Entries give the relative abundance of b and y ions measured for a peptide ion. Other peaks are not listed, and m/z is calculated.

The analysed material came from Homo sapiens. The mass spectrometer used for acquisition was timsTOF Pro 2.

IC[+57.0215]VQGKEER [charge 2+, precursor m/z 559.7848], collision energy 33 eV
274.122: 999 b2
618.321: 632 y5
746.379: 619 y6
433.204: 476 y3
845.448: 469 y7
373.190: 313 b3
304.162: 285 y2
561.299: 170 y4
944.451: 163 b8
1005.478: 163 y8
815.408: 88 b7

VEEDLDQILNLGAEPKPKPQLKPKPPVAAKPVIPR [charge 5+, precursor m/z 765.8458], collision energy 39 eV
918.583: 999 y17++
1498.929: 801 y28++
524.337: 720 y10++
586.272: 674 b5
780.509: 674 y7
1208.252: 593 y22++
581.377: 569 y5
484.324: 546 y4
1055.526: 511 b9
851.546: 453 y8
1031.157: 453 y19++
1144.720: 360 y11
572.864: 314 y11++
1243.770: 279 y23++
1143.730: 267 y21++
229.118: 256 b2
1369.868: 256 y13
829.357: 163 b7
473.188: 128 b4

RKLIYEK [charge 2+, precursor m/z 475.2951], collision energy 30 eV
511.371: 999 b4
674.435: 823 b5
398.287: 772 b3
439.219: 439 y3
803.477: 412 b6
285.203: 282 b2
793.482: 176 y6
665.387: 120 y5
276.155: 102 y2
552.303: 60 y4

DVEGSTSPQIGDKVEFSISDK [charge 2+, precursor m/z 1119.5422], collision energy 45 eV
1562.806: 999 y14
549.288: 842 y5
676.278: 686 b7
1186.522: 530 b12
696.356: 349 y6
215.103: 337 b2
1224.611: 277 y11
349.172: 265 y3
1542.728: 156 b15
401.167: 132 b4
1014.474: 132 b10
589.246: 120 b6
901.390: 120 b9

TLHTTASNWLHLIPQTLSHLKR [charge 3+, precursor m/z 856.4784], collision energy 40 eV
688.359: 999 b12++
1079.632: 801 y9
625.330: 462 b6
857.457: 450 b15++
631.817: 444 b11++
1058.095: 389 y18++
982.579: 333 y8
352.198: 327 b3
540.320: 302 y9++
377.240: 296 y6++
453.246: 278 b4
1012.485: 278 b9
1125.569: 253 b10
721.933: 222 y12++
1007.571: 210 y17++
1177.148: 166 y20++
744.902: 160 b13++
1192.716: 154 y10
1108.619: 136 y19++
1262.628: 136 b11
826.405: 130 b8
640.389: 68 y5

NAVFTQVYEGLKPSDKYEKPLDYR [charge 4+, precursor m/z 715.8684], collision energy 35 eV
542.277: 999 y8++
970.991: 943 b17++
338.182: 932 y2
661.330: 910 b6
663.838: 910 y10++
663.346: 899 y5
876.470: 777 y14++
904.981: 766 y15++
1510.754: 699 y12
1164.597: 666 y19++
825.412: 655 b15++
920.484: 611 y7
285.156: 555 b3
606.325: 533 y9++
969.502: 455 y16++
1211.642: 411 y9
533.272: 377 b5
1215.121: 377 y20++
791.441: 311 y6
1100.568: 300 y18++
755.880: 278 y12++
819.928: 255 y13++
760.399: 233 b7
453.209: 122 y3
1051.034: 111 y17++
1052.505: 111 b9

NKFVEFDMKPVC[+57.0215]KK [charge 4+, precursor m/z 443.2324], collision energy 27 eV
275.208: 999 y2
380.231: 989 y6++
1152.590: 548 y9
631.360: 480 y5
435.238: 441 y3
503.265: 421 y8++
759.455: 421 y6
1005.522: 304 y8
390.214: 294 b3
534.307: 274 y4
445.751: 245 y7++
618.325: 225 b5

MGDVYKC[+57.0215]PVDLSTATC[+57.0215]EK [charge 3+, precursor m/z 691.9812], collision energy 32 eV
796.351: 999 y7
476.207: 967 b8++
709.319: 786 y6
854.354: 670 b7
1050.475: 659 b9
427.680: 638 b7++
525.741: 617 b9++
537.234: 595 y4
436.186: 574 y3
1123.530: 574 y10
683.312: 468 b12++
694.323: 414 b6
583.254: 393 b10++
269.121: 361 y4++
909.435: 330 y8
566.228: 319 b5
304.096: 308 b3
943.437: 298 y16++
1024.462: 255 y9
1220.583: 255 y11
971.948: 223 y17++
608.271: 213 y5
690.810: 106 y12++
754.858: 106 y13++
1165.502: 106 b10
1380.613: 106 y12

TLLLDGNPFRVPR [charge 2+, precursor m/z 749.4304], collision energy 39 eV
328.223: 999 b3
371.240: 972 y3
727.398: 706 b7
215.139: 666 b2
556.334: 666 b5
1057.554: 626 y9
885.505: 586 y7
272.172: 373 y2
1170.638: 346 y10
1226.689: 320 b11

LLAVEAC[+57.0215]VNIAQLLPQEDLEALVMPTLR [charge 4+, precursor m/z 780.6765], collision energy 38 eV
617.344: 999 y5
298.213: 936 b3
983.538: 670 y17++
806.424: 645 y14++
1282.682: 645 b12
856.460: 607 b8
515.292: 594 y9++
486.303: 569 y4
526.324: 468 b5
1075.598: 367 y19++
1142.660: 354 y10
900.534: 341 y8
1386.730: 329 y12
970.503: 303 b9
1257.687: 291 y11
597.361: 164 b6
716.412: 139 y6
1297.688: 126 y23++

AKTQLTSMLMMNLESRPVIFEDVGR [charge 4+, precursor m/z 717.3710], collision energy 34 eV
637.846: 999 y11++
722.347: 902 y6
1003.514: 863 y17++
815.931: 747 y14++
881.451: 718 y15++
516.280: 659 y9++
542.330: 650 b5
232.140: 621 y2
702.367: 601 y12++
594.330: 572 y10++
861.450: 485 b8
575.278: 475 y5
934.499: 446 y8
418.219: 437 y7++
1463.742: 437 b13
758.910: 398 y13++
331.209: 388 y3
946.971: 388 y16++
974.534: 369 b9
835.431: 349 y7
446.236: 310 y4
365.708: 291 b7++
966.989: 291 b17++
643.377: 126 b6
730.409: 116 b7
1105.574: 107 b10
301.187: 97 b3
1031.552: 97 y9

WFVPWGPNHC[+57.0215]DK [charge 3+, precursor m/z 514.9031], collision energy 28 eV
507.217: 999 y8++
605.277: 793 y10++
555.743: 421 y9++
561.269: 421 b9++
673.272: 347 y5
422.170: 223 y3
770.325: 215 y6
1013.426: 206 y8
414.177: 173 y7++
559.229: 99 y4